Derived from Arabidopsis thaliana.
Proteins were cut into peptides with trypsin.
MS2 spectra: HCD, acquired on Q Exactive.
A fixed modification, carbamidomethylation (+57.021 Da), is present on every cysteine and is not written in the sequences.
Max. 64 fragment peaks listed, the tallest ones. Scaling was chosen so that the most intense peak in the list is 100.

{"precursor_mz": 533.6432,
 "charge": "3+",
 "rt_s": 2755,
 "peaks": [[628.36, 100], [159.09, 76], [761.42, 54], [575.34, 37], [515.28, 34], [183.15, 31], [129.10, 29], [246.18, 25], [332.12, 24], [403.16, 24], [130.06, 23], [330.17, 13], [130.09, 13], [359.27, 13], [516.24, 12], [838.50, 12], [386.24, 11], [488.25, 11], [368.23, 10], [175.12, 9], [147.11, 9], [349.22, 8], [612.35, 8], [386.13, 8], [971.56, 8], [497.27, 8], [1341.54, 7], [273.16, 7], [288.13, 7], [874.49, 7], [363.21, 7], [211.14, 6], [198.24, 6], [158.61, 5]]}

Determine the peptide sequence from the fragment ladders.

Precursor m/z 533.6432, charge 3+, neutral mass 1597.908 Da.

With water plus a proton (19.018) as the starting point, the y ladder from the C-terminus reads:
y1 147.11: +128.09 = K
y2 246.18: +99.07 = V
y3 359.27: +113.09 = L/I
y5 575.34: +216.07 = tentatively D + T, or E + S, order unknown
y6 761.42: +186.08 = W
y7 874.49: +113.07 = L/I
Going from the last y ion to the whole peptide (MH+): 724.43 = residues not identified by this step

b series from the N-terminal end, starting value H+ (1.007):
b 273.16: +272.15 = residues not identified by this step
b 386.24: +113.08 = L/I
b 515.28: +129.04 = E
b 628.36: +113.08 = L/I
b 838.50: +210.14 = tentatively L/I + P, order unknown

From b 628.36, y 874.49 and the neutral mass: 97.07 = P

Reading, N- to C-terminus: [272.15]LELPLW[216.07]LVK (unresolved stretches are given as masses). Mass does not tell L from I, so L stands for either.

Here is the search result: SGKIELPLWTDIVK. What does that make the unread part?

Gap 272.15 -> SGK (272.148)
Gap 216.07 -> TD (216.075)
Whole peptide: calculated 1597.908 Da, measured 1597.908.

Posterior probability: 99%
Fragment ions: y(1)-H2O (129.10) | y(1)-NH3 (130.09) | y(1) (147.11) | W immonium (159.09) | int LP-CO (183.15) | int LP (211.14) | y(2) (246.18) | b(3) (273.16) | int WT (288.13) | int TDI (330.17) | y(3) (359.27) | b(7)(2+) (363.21) | b(4)-H2O (368.23) | b(4) (386.24) | int WTD (403.16) | b(5)-H2O (497.27) | b(5) (515.28) | int LWTD (516.24) | y(5) (575.34) | b(6) (628.36) | y(6) (761.42) | b(8) (838.50) | y(7) (874.49) | y(8) (971.56)